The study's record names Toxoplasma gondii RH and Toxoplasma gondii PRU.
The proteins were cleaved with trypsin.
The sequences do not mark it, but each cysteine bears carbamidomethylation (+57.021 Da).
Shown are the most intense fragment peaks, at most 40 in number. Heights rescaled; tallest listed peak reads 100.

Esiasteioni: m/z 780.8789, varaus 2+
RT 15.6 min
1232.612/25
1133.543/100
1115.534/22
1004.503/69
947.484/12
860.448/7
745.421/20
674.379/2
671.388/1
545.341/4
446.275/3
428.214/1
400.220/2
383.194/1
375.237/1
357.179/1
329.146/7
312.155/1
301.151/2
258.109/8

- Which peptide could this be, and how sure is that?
  - AADAVEGSDAEVASLR (0.99)

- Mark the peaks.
  y11: 1133.543
y10: 1004.503
y12: 1232.612
y11-H2O: 1115.534
y7: 745.421
y9: 947.484
b3: 258.109
y8: 860.448
b4: 329.146
y5: 545.341
y4: 446.275
a4: 301.151
a5: 400.220
y6: 674.379
int(ADAV): 357.179
y3: 375.237
b5: 428.214

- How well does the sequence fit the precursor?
  Error in ppm: +0.3 (calculated m/z 780.8786).

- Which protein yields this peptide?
  Transducin beta-like protein 1 (TgTBL1) (BN1205_093270, B6KA05, Toxoplasma gondii), residues 610 to 625.